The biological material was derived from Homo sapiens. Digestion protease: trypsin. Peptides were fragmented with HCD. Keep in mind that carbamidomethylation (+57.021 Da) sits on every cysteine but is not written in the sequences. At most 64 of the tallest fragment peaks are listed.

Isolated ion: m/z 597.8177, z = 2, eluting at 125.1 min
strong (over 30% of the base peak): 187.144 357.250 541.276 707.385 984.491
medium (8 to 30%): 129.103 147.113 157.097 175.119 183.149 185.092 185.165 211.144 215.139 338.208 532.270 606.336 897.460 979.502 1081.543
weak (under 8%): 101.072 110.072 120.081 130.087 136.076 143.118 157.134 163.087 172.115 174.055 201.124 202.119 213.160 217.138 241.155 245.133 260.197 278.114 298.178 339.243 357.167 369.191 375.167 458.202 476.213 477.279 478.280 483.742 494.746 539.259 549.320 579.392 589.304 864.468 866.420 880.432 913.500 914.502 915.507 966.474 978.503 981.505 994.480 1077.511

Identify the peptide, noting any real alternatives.
IPSW[+3.9949]TGAGFVR
Reliability: good
Not ruled out: nothing close

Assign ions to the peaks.
120.081  imm(F)
157.097  int PS-CO
175.119  y1
183.149  a2
185.092  int PS
211.144  b2
278.114  int SW[+3.9949]
298.178  b3
375.167  int PSW[+3.9949]
476.213  int PSW[+3.9949]T
478.280  y4
483.742  y9-H2O^2
532.270  y10-H2O^2
541.276  y10^2
549.320  y5
589.304  b5
606.336  y6
707.385  y7
880.432  y8-NH3
897.460  y8
966.474  y9-H2O
984.491  y9
1081.543  y10